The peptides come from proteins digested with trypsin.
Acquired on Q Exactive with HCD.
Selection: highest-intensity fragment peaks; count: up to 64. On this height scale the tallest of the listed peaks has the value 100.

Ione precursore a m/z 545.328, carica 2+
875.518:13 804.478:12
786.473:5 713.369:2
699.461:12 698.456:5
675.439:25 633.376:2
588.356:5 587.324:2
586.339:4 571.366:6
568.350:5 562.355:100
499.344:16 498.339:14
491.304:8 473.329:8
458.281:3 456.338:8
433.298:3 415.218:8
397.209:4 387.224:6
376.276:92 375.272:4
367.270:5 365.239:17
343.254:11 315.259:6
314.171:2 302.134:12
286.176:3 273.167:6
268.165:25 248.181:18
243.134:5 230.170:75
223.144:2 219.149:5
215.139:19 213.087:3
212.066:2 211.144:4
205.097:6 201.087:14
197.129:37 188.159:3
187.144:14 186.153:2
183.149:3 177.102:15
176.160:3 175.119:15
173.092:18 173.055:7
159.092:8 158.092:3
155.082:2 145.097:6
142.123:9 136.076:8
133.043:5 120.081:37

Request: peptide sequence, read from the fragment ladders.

Neutral precursor mass: 1088.641 Da, from m/z 545.328 at charge 2+.

y series, C-terminal end first, starting from the mass of water plus a proton (19.018):
y1 376.276: +357.258 = K(+229.16)
y2 562.355: +186.079 = W
y3 675.439: +113.084 = L/I
y4 804.478: +129.039 = E
y5 875.518: +71.040 = A
From the end of the y ladder to the whole peptide (MH+): 214.13 = possibly L/I + T

b series, read from the N-terminus, starting from a proton (1.007):
b2 215.139: +214.132 = possibly L/I + T
b3 286.176: +71.037 = A
b4 415.218: +129.042 = E
From the final b ion to the whole peptide (MH+ minus water): 656.42 = an unresolved gap

Reading, N- to C-terminus: [214.132 Da]AELWK[+229.1629] (unresolved stretches are given as masses). L is written for L/I.

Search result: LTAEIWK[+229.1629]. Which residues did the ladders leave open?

LT accounts for the 214.132 gap (calc. 214.132).
Calculated mass 1088.643 Da; observed 1088.641 Da.

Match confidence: confident, 98%
Matched peaks: y1 at 376.276, y2 at 562.355, y3 at 675.439, y4 at 804.478, y5 at 875.518, b2 at 215.139, b3 at 286.176, b4 at 415.218, y4-H2O at 786.473, b2-H2O at 197.129, b3-H2O at 268.165, b4-H2O at 397.209, a2 at 187.144, a4 at 387.224, internal TA-CO at 145.097, internal TA-H2O at 155.082, internal TA at 173.092, internal AE at 201.087, internal EI at 243.134, internal TAE at 302.134, internal AEI at 314.171, W immonium at 159.092, intact tag at 230.170